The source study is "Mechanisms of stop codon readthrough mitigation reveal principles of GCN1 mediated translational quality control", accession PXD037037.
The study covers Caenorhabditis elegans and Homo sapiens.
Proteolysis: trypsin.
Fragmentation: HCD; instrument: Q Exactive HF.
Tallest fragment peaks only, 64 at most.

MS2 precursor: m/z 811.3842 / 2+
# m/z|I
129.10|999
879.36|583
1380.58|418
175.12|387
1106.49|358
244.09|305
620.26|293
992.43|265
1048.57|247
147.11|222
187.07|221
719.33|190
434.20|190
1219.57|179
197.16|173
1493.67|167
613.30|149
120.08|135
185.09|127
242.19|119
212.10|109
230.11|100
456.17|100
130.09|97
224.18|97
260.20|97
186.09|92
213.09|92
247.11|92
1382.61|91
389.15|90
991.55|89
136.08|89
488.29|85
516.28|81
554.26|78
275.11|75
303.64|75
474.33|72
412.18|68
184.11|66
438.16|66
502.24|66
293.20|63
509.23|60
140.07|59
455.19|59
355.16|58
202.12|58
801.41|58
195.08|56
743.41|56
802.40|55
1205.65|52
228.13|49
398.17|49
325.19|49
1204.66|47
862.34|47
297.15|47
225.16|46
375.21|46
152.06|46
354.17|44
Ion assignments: -
Plausible peptides: unidentified
Precursor neutral mass: 1620.754 Da